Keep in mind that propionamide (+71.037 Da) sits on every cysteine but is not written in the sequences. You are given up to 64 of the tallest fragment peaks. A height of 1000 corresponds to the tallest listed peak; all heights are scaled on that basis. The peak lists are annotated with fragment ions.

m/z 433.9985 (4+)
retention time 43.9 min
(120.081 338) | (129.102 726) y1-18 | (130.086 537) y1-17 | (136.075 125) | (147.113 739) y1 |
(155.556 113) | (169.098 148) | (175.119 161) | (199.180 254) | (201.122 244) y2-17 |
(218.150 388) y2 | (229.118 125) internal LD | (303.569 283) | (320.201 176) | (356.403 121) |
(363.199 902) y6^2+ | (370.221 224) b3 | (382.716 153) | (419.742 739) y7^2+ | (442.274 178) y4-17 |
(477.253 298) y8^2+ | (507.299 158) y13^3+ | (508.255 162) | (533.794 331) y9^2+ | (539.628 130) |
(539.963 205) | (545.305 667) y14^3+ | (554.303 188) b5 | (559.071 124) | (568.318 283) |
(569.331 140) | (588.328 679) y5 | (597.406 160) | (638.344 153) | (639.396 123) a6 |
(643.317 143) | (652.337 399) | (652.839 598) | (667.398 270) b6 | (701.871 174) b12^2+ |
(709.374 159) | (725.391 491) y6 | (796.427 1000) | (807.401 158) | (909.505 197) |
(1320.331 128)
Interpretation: VNRPSLLDIHEQLAK
ID confidence: firm, 99%
Competing matches: nothing close
Mods: none; Theoretical neutral mass: 1731.9632 Da; Precursor mass error: +1.0 ppm; Intensity explained: 58%; Protein match: Solute carrier family 12 member 1 (SLC12A1, A0AAA9RWL3); Location: 126-140; Species: Bos taurus; Order not fixed by the main ion series: P4-S5, E11-Q12

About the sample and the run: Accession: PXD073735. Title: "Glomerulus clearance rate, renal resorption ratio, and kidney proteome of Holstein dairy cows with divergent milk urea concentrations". The sample analysed here came from Bos taurus. The sample: strain: German Holstein; material: kidney cortex and medulla; medium: total mixed ration, 15% crude protein. Enzyme: trypsin. What were the spectra measured on? Q Exactive HF.